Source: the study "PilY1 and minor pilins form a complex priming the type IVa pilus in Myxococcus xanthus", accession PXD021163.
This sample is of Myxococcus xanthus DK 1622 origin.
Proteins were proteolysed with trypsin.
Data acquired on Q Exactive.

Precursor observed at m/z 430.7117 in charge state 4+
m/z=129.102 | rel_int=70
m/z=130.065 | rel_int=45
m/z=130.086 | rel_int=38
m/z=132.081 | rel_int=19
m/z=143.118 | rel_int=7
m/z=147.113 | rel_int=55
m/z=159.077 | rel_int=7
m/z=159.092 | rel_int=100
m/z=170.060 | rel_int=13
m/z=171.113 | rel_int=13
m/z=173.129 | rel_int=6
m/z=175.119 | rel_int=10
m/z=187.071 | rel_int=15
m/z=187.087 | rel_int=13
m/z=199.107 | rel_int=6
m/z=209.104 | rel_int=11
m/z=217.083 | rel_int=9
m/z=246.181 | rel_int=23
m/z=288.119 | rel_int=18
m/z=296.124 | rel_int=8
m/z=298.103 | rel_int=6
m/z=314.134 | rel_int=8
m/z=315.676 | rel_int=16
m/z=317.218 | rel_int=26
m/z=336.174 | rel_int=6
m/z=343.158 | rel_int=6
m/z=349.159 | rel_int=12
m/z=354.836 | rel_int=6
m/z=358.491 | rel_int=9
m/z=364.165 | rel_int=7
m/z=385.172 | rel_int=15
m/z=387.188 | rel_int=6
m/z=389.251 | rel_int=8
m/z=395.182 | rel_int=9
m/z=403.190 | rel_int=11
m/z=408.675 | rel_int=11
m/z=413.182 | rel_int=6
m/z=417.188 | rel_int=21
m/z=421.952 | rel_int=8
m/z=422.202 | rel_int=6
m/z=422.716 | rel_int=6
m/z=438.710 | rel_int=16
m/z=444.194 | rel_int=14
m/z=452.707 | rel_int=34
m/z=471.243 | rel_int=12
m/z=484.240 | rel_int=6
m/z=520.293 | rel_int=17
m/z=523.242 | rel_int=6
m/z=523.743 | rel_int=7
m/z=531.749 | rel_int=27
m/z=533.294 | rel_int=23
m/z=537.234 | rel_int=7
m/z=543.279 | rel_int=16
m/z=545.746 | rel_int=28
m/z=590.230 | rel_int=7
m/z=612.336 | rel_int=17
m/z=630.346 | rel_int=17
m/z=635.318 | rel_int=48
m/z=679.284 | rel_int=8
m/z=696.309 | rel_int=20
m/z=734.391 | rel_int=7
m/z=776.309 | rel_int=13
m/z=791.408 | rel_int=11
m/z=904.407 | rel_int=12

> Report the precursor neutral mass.
That works out to 1718.818 Da: (m/z − 1.00728) × 4.

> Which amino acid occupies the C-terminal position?
Residue: lysine (K).

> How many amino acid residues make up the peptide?
14 residues.

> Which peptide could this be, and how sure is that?
KWDEHHAWPTDAVK [firm, 99%]

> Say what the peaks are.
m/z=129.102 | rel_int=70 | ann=y1-H2O+
m/z=130.065 | rel_int=45 | ann=n/a
m/z=130.086 | rel_int=38 | ann=y1-NH3+
m/z=132.081 | rel_int=19 | ann=n/a
m/z=143.118 | rel_int=7 | ann=int. AV-CO
m/z=147.113 | rel_int=55 | ann=y1+
m/z=159.077 | rel_int=7 | ann=int. DA-CO
m/z=159.092 | rel_int=100 | ann=Imm-W
m/z=170.060 | rel_int=13 | ann=n/a
m/z=171.113 | rel_int=13 | ann=int. AV
m/z=173.129 | rel_int=6 | ann=n/a
m/z=175.119 | rel_int=10 | ann=n/a
m/z=187.071 | rel_int=15 | ann=int. DA
m/z=187.087 | rel_int=13 | ann=n/a
m/z=199.107 | rel_int=6 | ann=int. PT
m/z=209.104 | rel_int=11 | ann=int. HA
m/z=217.083 | rel_int=9 | ann=int. TD
m/z=246.181 | rel_int=23 | ann=y2+
m/z=288.119 | rel_int=18 | ann=int. TDA
m/z=296.124 | rel_int=8 | ann=int. PTD-H2O
m/z=298.103 | rel_int=6 | ann=n/a
m/z=314.134 | rel_int=8 | ann=int. PTD
m/z=315.676 | rel_int=16 | ann=y6++
m/z=317.218 | rel_int=26 | ann=y3+
m/z=336.174 | rel_int=6 | ann=n/a
m/z=343.158 | rel_int=6 | ann=n/a
m/z=349.159 | rel_int=12 | ann=n/a
m/z=354.836 | rel_int=6 | ann=n/a
m/z=358.491 | rel_int=9 | ann=n/a
m/z=364.165 | rel_int=7 | ann=b8+++
m/z=385.172 | rel_int=15 | ann=int. PTDA
m/z=387.188 | rel_int=6 | ann=int. TDAV
m/z=389.251 | rel_int=8 | ann=n/a
m/z=395.182 | rel_int=9 | ann=int. HAW
m/z=403.190 | rel_int=11 | ann=n/a
m/z=408.675 | rel_int=11 | ann=b6-NH3++
m/z=413.182 | rel_int=6 | ann=b3-NH3+
m/z=417.188 | rel_int=21 | ann=b6++
m/z=421.952 | rel_int=8 | ann=n/a
m/z=422.202 | rel_int=6 | ann=n/a
m/z=422.716 | rel_int=6 | ann=n/a
m/z=438.710 | rel_int=16 | ann=n/a
m/z=444.194 | rel_int=14 | ann=b7-NH3++
m/z=452.707 | rel_int=34 | ann=b7++
m/z=471.243 | rel_int=12 | ann=n/a
m/z=484.240 | rel_int=6 | ann=int. PTDAV
m/z=520.293 | rel_int=17 | ann=n/a
m/z=523.242 | rel_int=6 | ann=n/a
m/z=523.743 | rel_int=7 | ann=n/a
m/z=531.749 | rel_int=27 | ann=n/a
m/z=533.294 | rel_int=23 | ann=y5+
m/z=537.234 | rel_int=7 | ann=b8-NH3++
m/z=543.279 | rel_int=16 | ann=n/a
m/z=545.746 | rel_int=28 | ann=b8++
m/z=590.230 | rel_int=7 | ann=n/a
m/z=612.336 | rel_int=17 | ann=y6-H2O+
m/z=630.346 | rel_int=17 | ann=y6+
m/z=635.318 | rel_int=48 | ann=n/a
m/z=679.284 | rel_int=8 | ann=b5-NH3+
m/z=696.309 | rel_int=20 | ann=b5+
m/z=734.391 | rel_int=7 | ann=n/a
m/z=776.309 | rel_int=13 | ann=n/a
m/z=791.408 | rel_int=11 | ann=n/a
m/z=904.407 | rel_int=12 | ann=b7+

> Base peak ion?
Peak m/z 159.092 -> Imm-W: the immonium ion of tryptophan.

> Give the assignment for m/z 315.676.
m/z: 315.676 | Ion: y6++ | Description: the last 6 residues (PTDAVK), charge 2+

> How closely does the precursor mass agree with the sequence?
Theory gives m/z 430.7114; the error is then +0.7 ppm.

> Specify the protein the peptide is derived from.
Cyclohexane-1-carbonyl-CoA dehydrogenase (MXAN_3797, Q1D5U4), residues 30 to 43.